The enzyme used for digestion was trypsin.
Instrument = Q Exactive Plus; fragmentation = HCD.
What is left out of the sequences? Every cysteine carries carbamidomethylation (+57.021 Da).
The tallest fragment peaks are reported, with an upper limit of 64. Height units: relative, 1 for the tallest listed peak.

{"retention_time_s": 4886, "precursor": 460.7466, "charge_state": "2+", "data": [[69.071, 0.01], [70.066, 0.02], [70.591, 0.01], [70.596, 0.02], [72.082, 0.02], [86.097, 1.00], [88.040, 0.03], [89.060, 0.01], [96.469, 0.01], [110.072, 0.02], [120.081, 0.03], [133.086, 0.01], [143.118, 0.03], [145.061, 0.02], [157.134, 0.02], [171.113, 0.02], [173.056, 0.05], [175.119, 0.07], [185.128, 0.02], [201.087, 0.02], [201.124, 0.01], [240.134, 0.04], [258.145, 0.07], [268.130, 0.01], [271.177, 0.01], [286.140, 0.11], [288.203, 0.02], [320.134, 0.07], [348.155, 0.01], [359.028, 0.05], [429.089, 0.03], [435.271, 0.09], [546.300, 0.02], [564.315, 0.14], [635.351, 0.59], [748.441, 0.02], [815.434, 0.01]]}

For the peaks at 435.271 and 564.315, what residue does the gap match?
The residue mass of glutamate (E) is 129.043, which matches the gap of 129.044.

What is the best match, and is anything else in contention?
* DGIAEFLR: firm

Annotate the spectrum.
175.119 (y(1) +R) | 288.203 (y(2) +L) | 435.271 (y(3) +F) | 564.315 (y(4) +E) | 635.351 (y(5) +A) | 748.441 (y(6) +I) | 173.056 (b(2) +DG) | 286.140 (b(3) +I) | 271.177 (y(2)-NH3) | 546.300 (y(4)-H2O) | 268.130 (b(3)-H2O) | 88.040 (a(1)) | 145.061 (a(2)) | 258.145 (a(3)) | 143.118 (internal-GI-CO) | 157.134 (internal-IA-CO) | 171.113 (internal-GI) | 185.128 (internal-IA) | 201.087 (internal-AE) | 348.155 (internal-AEF) | 86.097 (imm. L/I) | 120.081 (imm. F)

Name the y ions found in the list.
y1, y2, y3, y4, y5 and y6.

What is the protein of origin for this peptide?
protein disulfide-isomerase (WBGene00282038, A0A2A6C505, Pristionchus pacificus), residues 472 to 479.